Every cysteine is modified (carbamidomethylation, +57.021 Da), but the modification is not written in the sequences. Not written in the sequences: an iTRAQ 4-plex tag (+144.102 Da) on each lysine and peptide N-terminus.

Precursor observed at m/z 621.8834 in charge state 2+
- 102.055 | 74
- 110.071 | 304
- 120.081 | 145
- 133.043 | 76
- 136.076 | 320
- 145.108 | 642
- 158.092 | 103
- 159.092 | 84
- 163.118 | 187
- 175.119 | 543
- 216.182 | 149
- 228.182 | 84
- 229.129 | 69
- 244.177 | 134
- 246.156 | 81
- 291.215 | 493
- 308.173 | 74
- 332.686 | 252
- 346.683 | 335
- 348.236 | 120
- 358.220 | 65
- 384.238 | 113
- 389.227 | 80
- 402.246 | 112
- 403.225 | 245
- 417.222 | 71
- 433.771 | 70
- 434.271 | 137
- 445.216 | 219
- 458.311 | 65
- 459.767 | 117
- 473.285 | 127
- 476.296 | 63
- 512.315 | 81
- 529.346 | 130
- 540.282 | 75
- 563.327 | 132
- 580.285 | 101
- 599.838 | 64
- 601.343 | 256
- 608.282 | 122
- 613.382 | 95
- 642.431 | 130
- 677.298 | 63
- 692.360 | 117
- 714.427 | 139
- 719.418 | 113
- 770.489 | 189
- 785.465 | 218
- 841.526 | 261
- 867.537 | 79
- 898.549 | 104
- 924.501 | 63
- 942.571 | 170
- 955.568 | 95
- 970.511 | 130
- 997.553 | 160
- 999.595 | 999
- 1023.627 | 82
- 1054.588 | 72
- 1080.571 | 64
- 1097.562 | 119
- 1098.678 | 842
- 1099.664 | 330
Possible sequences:
1. VGTAQLALVAR: almost certain
PTMs: only the fixed ones
Calculated mass: 1241.7578 Da
Share of listed intensity explained: 42%
Protein: Translation initiation factor eIF2B subunit delta (Eif2b4, Q61749)
Taxon: Mus musculus
Fragment assignments: 145.108 = whole tag; 158.092 = y1-NH3; 175.119 = y1; 216.182 = a1; 229.129 = y2-NH3; 244.177 = b1; 246.156 = y2; 384.238 = b3-H2O; 402.246 = b3; 458.311 = y4; 473.285 = b4; 512.315 = y5-NH3; 529.346 = y5; 601.343 = b5; 642.431 = y6; 714.427 = b6; 770.489 = y7; 785.465 = b7; 841.526 = y8; 898.549 = b8; 942.571 = y9; 999.595 = y10

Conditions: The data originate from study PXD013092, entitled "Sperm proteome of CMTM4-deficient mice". Sample: Mus musculus. Sample conditions: material: sperm; itraq mix: Cmtm4 knockout and wild type. Proteolytic enzyme: trypsin. Data acquired on Q Exactive.